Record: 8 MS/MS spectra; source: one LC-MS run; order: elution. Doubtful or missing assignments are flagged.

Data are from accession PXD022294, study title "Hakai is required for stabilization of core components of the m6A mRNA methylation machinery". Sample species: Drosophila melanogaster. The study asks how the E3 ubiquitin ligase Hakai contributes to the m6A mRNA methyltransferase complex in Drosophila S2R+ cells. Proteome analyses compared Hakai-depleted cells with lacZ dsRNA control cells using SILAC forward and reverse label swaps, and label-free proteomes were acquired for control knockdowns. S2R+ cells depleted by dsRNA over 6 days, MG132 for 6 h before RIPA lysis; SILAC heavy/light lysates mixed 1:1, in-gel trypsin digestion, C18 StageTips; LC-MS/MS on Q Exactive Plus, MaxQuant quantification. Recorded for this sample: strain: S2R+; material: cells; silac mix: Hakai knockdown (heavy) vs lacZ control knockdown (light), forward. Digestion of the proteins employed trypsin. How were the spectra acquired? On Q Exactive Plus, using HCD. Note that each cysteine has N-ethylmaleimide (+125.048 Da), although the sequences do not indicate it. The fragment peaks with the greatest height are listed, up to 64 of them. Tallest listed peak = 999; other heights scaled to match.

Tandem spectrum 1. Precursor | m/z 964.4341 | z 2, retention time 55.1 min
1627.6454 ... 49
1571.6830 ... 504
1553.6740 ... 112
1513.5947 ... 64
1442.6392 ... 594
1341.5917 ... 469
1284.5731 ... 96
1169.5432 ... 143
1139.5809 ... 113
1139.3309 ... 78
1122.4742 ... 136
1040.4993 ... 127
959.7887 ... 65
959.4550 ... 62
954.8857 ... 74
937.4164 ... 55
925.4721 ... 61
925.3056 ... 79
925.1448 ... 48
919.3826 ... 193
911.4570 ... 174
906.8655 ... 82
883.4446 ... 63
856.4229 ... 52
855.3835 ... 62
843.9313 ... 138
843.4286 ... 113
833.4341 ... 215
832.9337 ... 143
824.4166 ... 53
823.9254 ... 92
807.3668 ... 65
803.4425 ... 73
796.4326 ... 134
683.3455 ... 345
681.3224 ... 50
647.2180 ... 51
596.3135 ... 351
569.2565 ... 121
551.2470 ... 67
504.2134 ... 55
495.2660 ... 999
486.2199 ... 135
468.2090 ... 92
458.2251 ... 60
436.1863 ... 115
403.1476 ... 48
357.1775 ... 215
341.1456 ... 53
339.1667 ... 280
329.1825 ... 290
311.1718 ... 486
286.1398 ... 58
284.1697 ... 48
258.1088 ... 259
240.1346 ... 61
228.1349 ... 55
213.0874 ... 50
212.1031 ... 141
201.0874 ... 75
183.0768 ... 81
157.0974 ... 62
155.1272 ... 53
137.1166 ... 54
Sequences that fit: {"EAGVETGDEEDLSTPNEK(+8.01)": "99%"}
Error: +5.9 ppm | Backbone bonds with an ion: 15 of 17 | Source protein: Aspartate--tRNA ligase, cytoplasmic (AspRS, Q9XYM1) | Precursor neutral mass: 1926.854 Da | Residues the ladder does not order: E1-A2, P15-N16
Assigned peaks: y1-H2O at 137.12 | y1 at 155.13 | int GV at 157.10 | b2-H2O at 183.08 | b2 at 201.09 | int PN at 212.10 | int AGV at 228.13 | b3 at 258.11 | y2 at 284.17 | int GVE at 286.14 | a4 at 329.18 | b4-H2O at 339.17 | int PNE at 341.15 | b4 at 357.18 | int ETGD at 403.15 | a5 at 458.23 | b5-H2O at 468.21 | b5 at 486.22 | y4 at 495.27 | b6-H2O at 569.26 | y5 at 596.31 | y6 at 683.35 | y7 at 796.43 | y16-H2O++ at 855.38 | y8 at 911.46 | y9 at 1040.50 | y10 at 1169.54 | y11 at 1284.57 | y12 at 1341.59 | y13 at 1442.64 | y14-H2O at 1553.67 | y14 at 1571.68

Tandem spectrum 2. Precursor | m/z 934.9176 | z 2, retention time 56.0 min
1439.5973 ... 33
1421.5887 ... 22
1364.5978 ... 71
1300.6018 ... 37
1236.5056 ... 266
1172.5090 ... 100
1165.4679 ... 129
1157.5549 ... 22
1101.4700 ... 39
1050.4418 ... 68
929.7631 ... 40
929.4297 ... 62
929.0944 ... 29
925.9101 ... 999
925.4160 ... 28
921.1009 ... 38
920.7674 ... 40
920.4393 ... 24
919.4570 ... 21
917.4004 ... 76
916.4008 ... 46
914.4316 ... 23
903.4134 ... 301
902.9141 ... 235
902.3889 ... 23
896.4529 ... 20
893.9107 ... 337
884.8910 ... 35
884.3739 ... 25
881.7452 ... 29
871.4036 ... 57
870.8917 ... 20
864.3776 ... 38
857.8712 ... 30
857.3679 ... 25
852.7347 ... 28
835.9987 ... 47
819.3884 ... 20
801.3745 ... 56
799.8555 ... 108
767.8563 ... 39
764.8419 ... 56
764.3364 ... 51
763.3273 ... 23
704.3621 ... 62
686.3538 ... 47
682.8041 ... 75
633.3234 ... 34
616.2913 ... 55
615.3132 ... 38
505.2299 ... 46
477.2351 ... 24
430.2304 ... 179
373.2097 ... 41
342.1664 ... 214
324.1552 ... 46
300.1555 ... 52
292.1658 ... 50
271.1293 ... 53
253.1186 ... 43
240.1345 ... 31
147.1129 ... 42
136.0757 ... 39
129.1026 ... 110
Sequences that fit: {"(+42.01)-LDAYKADDATM(+15.99)GEGPEK": "85%"}
Error: +3.2 ppm | Backbone bonds with an ion: 13 of 16 | Source protein: Protein ROP (Rop, Q07327) | Precursor neutral mass: 1867.821 Da | Residues the ladder does not order: D8-A9, G12-E13, P15-E16
Assigned peaks: y1-H2O at 129.10 | immonium Y at 136.08 | y1 at 147.11 | b2-H2O at 253.12 | b2 at 271.13 | int YK at 292.17 | b3-H2O at 324.16 | b3 at 342.17 | y3 at 373.21 | y4 at 430.23 | a4 at 477.24 | b4 at 505.23 | b5-H2O at 615.31 | y6 at 616.29 | b5 at 633.32 | y13++ at 682.80 | b6-H2O at 686.35 | b6 at 704.36 | y7 at 763.33 | y14++ at 764.34 | y14++ 13C at 764.84 | y15-CH4SO++ at 767.86 | y15++ at 799.86 | b7-H2O at 801.37 | b7 at 819.39 | y16++ at 857.37 | y16++ 13C at 857.87 | y8 at 864.38 | precursor-CH4SO++ at 902.91 | precursor-CH4SO++ 13C at 903.41 | b8-H2O at 916.40 | precursor-H2O++ at 925.91 | y10 at 1050.44 | y11-CH4SO at 1101.47 | y11 at 1165.47 | y12-CH4SO at 1172.51 | y12 at 1236.51 | y13-CH4SO at 1300.60 | y13 at 1364.60 | b13-H2O at 1421.59 | b13 at 1439.60

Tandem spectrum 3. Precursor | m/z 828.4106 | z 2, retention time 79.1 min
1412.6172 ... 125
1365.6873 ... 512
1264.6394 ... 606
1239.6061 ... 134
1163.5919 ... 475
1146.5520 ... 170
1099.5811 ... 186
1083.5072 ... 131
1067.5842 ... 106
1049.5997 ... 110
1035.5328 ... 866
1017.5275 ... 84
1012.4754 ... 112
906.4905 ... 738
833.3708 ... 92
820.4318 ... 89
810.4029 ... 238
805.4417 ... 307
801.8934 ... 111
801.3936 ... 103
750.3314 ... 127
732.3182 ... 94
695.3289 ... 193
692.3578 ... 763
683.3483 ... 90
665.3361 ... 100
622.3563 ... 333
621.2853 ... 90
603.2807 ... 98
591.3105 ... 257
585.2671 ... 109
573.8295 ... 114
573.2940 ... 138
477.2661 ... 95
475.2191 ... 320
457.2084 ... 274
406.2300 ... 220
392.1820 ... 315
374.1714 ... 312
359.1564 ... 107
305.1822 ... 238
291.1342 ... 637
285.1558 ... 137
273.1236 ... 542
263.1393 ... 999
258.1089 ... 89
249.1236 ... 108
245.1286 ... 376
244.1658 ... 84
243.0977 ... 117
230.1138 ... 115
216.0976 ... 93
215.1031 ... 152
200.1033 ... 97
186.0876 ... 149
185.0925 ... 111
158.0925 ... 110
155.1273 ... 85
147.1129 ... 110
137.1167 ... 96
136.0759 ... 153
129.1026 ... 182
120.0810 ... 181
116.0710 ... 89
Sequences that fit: {"(+42.01)-TFTTQETITNATSAK": "70%"}
Precursor neutral mass: 1654.807 Da
Assigned peaks: a1 at 116.07 | immonium F at 120.08 | y1-H2O at 129.10 | y1 at 147.11 | int NA-CO at 158.09 | int NA at 186.09 | int TN at 216.10 | int TQ at 230.11 | int FT at 249.12 | int QE at 258.11 | a2 at 263.14 | b2-H2O at 273.12 | b2 at 291.13 | y3 at 305.18 | int TQE at 359.16 | b3-H2O at 374.17 | b3 at 392.18 | y4 at 406.23 | b4-H2O at 475.22 | y5 at 477.27 | y6-H2O at 573.29 | y6 at 591.31 | b5-H2O at 603.28 | b5 at 621.29 | y13++ at 683.35 | y7 at 692.36 | b6-H2O at 732.32 | b6 at 750.33 | y8 at 805.44 | b7-H2O at 833.37 | y9 at 906.49 | y10-H2O at 1017.53 | y10 at 1035.53 | y11 at 1163.59 | y12 at 1264.64 | y13 at 1365.69

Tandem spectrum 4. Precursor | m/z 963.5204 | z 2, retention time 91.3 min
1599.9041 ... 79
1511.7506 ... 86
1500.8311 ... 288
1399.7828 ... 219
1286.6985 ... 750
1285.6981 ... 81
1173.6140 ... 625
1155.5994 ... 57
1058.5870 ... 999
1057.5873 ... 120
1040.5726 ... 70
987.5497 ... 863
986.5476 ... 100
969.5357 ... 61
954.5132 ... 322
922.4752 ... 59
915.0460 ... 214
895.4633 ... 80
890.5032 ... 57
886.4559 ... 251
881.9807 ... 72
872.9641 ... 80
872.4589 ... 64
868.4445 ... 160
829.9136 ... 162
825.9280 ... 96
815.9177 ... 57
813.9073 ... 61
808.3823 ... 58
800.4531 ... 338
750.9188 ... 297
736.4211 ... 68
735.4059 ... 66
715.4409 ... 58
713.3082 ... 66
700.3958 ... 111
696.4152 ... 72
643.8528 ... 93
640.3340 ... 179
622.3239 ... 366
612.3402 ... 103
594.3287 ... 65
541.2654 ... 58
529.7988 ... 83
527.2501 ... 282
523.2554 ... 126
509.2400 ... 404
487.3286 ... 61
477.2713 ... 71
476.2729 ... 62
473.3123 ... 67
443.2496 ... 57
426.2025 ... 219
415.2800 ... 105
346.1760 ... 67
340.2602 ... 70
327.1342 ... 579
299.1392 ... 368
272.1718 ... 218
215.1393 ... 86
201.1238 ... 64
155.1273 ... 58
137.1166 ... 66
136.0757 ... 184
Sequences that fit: {"YYVTIIDAPGHR(+10.01)DFIK(+8.01)": "99%"}
Error: +5.0 ppm | Backbone bonds with an ion: 13 of 15 | Precursor neutral mass: 1925.026 Da | Residues the ladder does not order: G10-H11, R12-D13
Assigned peaks: immonium Y at 136.08 | y1-H2O at 137.12 | y1 at 155.13 | int VT at 201.12 | int TI at 215.14 | a2 at 299.14 | b2 at 327.13 | y3 at 415.28 | b3 at 426.20 | int TIID at 443.25 | int YVTI at 477.27 | b4-H2O at 509.24 | b4 at 527.25 | y9++ at 529.80 | a5 at 612.34 | b5-H2O at 622.32 | b5 at 640.33 | y11++ at 643.85 | y5 at 696.42 | y12++ at 700.40 | b6-H2O at 735.41 | y13++ at 750.92 | y14++ at 800.45 | b14++ at 829.91 | b7 at 868.44 | y15++ at 881.98 | b15++ at 886.46 | y7 at 890.50 | precursor-H2O++ at 954.51 | y8-H2O at 969.54 | y8 at 987.55 | y9-H2O at 1040.57 | y9 at 1058.59 | y10-H2O at 1155.60 | y10 at 1173.61 | y11 at 1286.70 | y12 at 1399.78 | y13 at 1500.83 | b13 at 1511.75 | y14 at 1599.90

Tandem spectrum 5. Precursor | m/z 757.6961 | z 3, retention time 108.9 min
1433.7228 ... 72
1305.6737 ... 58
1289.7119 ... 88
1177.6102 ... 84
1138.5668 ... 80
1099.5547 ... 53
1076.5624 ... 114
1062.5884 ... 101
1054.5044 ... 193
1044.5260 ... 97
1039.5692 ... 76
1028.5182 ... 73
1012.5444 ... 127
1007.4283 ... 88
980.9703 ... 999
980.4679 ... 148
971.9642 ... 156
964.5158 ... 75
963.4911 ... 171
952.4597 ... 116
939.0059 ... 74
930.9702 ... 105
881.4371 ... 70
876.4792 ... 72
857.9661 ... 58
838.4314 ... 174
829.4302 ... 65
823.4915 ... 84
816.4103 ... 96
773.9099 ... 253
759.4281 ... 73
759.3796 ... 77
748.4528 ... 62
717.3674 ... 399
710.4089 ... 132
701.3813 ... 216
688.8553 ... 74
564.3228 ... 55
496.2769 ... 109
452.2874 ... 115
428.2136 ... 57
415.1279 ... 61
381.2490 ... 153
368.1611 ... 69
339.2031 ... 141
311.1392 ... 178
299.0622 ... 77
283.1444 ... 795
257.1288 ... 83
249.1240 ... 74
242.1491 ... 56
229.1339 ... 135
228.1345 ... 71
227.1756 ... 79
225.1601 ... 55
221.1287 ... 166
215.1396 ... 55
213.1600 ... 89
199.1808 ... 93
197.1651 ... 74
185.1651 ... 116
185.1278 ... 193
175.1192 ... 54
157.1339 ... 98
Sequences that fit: {"YFGCELGAQTLFDHK(+8.01)NER(+10.01)": "99%"}
Error: +5.3 ppm | Backbone bonds with an ion: 15 of 17 | Source protein: Eukaryotic translation initiation factor 5 (eIF5, Q9VXK6) | Precursor neutral mass: 2270.066 Da | Residues the ladder does not order: L11-F12, N16-E17
Assigned peaks: y1 at 185.13 | int TL at 215.14 | int LGA at 242.15 | a2 at 283.14 | b2 at 311.14 | b3 at 368.16 | int GCE at 415.13 | y3 at 428.21 | y4 at 564.32 | y11++ at 688.86 | y5 at 701.38 | y12++ at 717.37 | y13++ at 773.91 | y6 at 816.41 | y14-H2O++ at 829.43 | y14++ at 838.43 | y15++ at 952.46 | y16-H2O++ at 971.96 | y16++ at 980.97 | y17++ at 1054.50 | y8 at 1076.56 | y9 at 1177.61 | y10 at 1305.67 | y12 at 1433.72

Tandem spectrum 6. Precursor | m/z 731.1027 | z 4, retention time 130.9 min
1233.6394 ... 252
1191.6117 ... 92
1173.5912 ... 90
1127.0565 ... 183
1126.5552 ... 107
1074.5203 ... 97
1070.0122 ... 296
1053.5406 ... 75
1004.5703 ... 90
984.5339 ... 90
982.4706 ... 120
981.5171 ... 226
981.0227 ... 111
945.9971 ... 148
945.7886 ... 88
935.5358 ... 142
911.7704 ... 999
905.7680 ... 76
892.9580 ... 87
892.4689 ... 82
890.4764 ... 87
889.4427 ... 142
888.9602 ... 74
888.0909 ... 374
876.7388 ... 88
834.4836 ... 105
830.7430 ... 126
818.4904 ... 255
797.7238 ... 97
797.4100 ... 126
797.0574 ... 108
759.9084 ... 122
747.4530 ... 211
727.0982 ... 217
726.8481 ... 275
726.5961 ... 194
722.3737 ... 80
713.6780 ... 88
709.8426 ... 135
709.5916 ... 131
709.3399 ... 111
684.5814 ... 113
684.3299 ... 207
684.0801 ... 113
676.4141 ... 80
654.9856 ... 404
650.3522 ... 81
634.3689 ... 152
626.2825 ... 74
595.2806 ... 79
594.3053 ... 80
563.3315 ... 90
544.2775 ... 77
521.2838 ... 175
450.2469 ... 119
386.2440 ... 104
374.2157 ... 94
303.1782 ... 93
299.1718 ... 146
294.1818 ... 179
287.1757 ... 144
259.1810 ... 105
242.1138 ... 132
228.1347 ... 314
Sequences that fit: {"STAGDTHLGGEDFDN(+0.98)RLVTHFVQEFK": "80%"}
Precursor neutral mass: 2920.382 Da
Assigned peaks: int LGG at 228.13 | b3-H2O at 242.11 | y2 at 294.18 | y14+++ at 594.31 | y5 at 650.35 | y24++++ at 684.08 | y24++++ 13C at 684.33 | y24++++ 13C2 at 684.58 | y25++++ at 709.34 | y25++++ 13C at 709.59 | y25++++ 13C2 at 709.84 | y18+++ at 713.68 | precursor-H2O++++ at 726.60 | precursor-NH3++++ at 726.85 | precursor-NH3++++ 13C at 727.10 | y12++ at 759.91 | y20+++ at 797.06 | y21+++ at 830.74 | b24+++ at 876.74 | y23+++ at 888.09 | y24+++ at 911.77 | y18++ at 1070.01 | y19++ at 1126.56 | y19++ 13C at 1127.06

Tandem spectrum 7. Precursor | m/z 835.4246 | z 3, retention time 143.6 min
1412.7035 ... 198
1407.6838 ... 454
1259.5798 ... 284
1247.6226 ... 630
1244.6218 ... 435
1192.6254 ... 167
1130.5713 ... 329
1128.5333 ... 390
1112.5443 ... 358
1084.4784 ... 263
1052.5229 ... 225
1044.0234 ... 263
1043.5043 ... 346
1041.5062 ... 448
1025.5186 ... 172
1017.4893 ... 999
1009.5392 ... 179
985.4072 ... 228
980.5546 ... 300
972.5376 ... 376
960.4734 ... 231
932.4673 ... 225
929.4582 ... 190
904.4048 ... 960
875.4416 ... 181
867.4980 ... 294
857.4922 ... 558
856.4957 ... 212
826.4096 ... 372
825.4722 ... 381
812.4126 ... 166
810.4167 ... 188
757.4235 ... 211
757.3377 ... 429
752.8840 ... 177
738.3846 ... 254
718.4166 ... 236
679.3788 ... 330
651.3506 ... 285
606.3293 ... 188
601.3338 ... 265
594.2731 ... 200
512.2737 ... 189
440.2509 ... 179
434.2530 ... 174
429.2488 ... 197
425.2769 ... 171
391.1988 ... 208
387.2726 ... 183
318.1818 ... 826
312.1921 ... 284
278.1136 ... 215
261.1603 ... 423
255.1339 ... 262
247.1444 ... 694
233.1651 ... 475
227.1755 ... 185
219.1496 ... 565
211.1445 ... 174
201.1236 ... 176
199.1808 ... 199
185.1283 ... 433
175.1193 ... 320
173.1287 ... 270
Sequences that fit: {"VYAVSGPVVTAEAMSGSAM(+15.99)YELVR isolated at M+1": "85%", "VYAVSGPVVTAEAM(+15.99)SGSAMYELVR isolated at M+1": "5%"}
Backbone bonds with an ion: 7 of 23 | Source protein: V-type proton ATPase catalytic subunit A isoform 1 (Vha68-1, P48602) | Precursor neutral mass: 2503.252 Da (M+1 peak) | Residues the ladder does not order: V1-A13, G16-A18, Y20-E21, L22-V23
Assigned peaks (best match): y1 at 175.12 | y3 at 387.27 | y5 at 679.38 | y14-NH3++ at 757.34 | y6 at 826.41 | y9 at 1041.51 | y22-NH3++ at 1112.54 | y10 at 1128.53 | y11 at 1259.58

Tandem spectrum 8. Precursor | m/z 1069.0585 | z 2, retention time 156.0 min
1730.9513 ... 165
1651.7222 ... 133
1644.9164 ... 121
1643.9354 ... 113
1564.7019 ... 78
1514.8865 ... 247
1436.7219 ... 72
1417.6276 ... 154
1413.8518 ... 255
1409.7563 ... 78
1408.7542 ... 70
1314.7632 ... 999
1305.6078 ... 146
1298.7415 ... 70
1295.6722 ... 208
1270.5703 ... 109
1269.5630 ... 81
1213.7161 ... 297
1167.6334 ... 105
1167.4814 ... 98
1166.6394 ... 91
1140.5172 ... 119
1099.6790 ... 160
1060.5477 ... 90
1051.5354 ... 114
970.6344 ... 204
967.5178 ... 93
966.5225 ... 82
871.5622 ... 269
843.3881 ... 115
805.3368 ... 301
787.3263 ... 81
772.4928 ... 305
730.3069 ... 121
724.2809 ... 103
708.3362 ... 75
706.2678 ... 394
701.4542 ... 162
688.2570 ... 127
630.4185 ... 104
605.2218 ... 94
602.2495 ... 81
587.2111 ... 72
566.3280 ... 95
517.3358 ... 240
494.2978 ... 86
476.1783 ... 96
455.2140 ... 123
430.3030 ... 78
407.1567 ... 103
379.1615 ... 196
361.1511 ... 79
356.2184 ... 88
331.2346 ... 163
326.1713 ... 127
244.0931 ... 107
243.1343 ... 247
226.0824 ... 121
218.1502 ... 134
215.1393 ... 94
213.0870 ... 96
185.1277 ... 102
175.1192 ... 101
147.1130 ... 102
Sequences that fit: {"(+42.01)-GSGYSETVTNEVVAALSVLAK": "70%"}
Precursor neutral mass: 2136.102 Da
Assigned peaks: y1 at 147.11 | int AL at 185.13 | y2 at 218.15 | b3-H2O at 226.08 | b3 at 244.09 | y3 at 331.23 | a4 at 379.16 | b4 at 407.16 | y4 at 430.30 | b5-H2O at 476.18 | y5 at 517.34 | b6-H2O at 605.22 | y6 at 630.42 | y7 at 701.45 | b7-H2O at 706.27 | b7 at 724.28 | y8 at 772.49 | b8-H2O at 805.34 | y9 at 871.56 | y19-NH3++ at 967.52 | y10 at 970.63 | precursor-NH3++ at 1060.55 | y11 at 1099.68 | b11 at 1167.48 | y12 at 1213.72 | y13 at 1314.76 | y15 at 1514.89 | y16 at 1643.94 | y17 at 1730.95